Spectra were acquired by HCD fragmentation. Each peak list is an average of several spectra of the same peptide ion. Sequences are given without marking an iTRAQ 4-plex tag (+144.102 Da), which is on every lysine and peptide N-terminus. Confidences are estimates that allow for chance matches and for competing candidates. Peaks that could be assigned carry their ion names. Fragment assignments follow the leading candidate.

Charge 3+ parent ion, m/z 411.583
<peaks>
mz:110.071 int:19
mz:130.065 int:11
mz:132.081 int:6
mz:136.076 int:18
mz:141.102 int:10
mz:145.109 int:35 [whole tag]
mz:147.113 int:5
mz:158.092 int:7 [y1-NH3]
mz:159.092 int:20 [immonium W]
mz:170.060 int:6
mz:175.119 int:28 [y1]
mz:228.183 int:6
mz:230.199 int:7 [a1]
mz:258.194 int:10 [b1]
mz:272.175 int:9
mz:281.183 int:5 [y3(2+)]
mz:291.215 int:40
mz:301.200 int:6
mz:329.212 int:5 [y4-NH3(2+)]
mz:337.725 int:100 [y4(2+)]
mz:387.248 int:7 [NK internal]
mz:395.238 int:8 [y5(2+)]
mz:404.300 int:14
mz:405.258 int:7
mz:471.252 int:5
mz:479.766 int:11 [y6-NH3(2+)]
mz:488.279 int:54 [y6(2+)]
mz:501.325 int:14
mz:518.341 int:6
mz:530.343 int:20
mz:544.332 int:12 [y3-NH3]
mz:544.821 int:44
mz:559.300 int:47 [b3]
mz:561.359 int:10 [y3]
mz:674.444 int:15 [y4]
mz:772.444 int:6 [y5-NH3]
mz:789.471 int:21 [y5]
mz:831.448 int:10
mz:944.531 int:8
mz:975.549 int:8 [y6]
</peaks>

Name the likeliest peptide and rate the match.
IWDINKR (firm, 99%)